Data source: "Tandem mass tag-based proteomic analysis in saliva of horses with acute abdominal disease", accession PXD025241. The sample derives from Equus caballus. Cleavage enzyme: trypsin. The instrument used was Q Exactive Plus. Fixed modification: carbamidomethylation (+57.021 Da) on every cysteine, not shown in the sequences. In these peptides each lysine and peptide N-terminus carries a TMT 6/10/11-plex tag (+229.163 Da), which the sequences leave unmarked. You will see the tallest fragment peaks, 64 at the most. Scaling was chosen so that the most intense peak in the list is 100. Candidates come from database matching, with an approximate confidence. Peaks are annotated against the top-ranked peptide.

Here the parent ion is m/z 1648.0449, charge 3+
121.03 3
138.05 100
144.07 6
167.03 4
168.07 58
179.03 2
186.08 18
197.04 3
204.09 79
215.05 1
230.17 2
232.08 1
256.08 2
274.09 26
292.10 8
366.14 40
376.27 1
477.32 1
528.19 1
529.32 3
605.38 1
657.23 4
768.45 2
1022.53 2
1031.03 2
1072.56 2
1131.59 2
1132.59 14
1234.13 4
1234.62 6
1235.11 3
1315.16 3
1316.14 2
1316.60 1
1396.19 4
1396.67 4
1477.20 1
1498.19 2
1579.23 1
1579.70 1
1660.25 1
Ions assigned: 376.27 y1 +K; 477.32 y2 +T; 605.38 y3 +Q; 768.45 y4 +Y; 1131.59 y7 +YAE; 529.32 b3 +ALD; 138.05 oxonium HexNAc fragment; 144.07 oxonium HexNAc fragment; 168.07 oxonium HexNAc-2H2O; 186.08 oxonium HexNAc-H2O; 204.09 oxonium HexNAc; 366.14 oxonium HexHexNAc; 528.19 oxonium Hex2HexNAc; 1031.03 Y0^2; 1132.59 Y1^2; 1234.13 Y2^2; 1315.16 Y3^2; 1396.19 Y4^2; 1477.20 Y5^2; 230.17 intact tag
Top candidate: ALDNSSLYAEYQTK, glycosylated (about 2880 Da of glycan, composition uncertain), taking the precursor as the M+1 isotope peak 90%
Measured neutral mass: 4941.113 Da